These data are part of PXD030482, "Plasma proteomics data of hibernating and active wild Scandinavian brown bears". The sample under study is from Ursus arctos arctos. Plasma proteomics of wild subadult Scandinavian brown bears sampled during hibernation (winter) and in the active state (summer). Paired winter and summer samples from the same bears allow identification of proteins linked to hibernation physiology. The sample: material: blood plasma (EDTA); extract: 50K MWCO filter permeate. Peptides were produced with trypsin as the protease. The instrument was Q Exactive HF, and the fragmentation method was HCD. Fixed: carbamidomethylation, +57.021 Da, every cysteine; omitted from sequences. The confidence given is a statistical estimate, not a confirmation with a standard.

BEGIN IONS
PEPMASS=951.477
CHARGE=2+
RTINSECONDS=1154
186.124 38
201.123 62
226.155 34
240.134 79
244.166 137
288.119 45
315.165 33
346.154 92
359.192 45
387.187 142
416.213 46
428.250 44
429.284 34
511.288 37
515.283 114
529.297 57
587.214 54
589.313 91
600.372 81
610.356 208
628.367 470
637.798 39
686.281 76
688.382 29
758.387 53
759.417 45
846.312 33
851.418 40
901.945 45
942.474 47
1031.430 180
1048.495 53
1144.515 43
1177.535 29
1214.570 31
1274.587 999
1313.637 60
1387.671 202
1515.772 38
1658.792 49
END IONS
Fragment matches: 244.166 y2 +PK; 429.284 y4 +GK; 589.313 y5 +C; 688.382 y6 +V; 759.417 y7 +A; 1048.495 y9 +CE; 1177.535 y10 +E; 1274.587 y11 +P; 637.798 y11^2; 1387.671 y12 +L; 1515.772 y13 +K; 758.387 y13^2; 851.418 y15^2 +GE; 901.945 y16^2 +T; 201.123 b2 +VT; 387.187 b4 +GE; 515.283 b5 +K; 628.367 b6 +L; 1214.570 b11; 1313.637 b12 +V; 1658.792 b15 +CGK; 226.155 y2-18; 240.134 b3-18; 610.356 b6-18; 359.192 a4; 600.372 a6; 942.474 parent-18^2; 186.124 internal GK; 288.119 internal TGE; 315.165 internal GEK; 346.154 internal CGK; 416.213 internal TGEK; 428.250 internal GEKL; 587.214 internal PECEA; 686.281 internal PECEAV
Likeliest peptide: VTGEKLPECEAVCGKPK
Estimated probability: 99%
Mods: only the fixed ones
Molecular formula: C80H136N22O27S2
Intensity explained: 91%
Precursor neutral mass: 1900.939 Da
Stretches of unproven order: G3-E4, C9-E10, G14-K15, P16-K17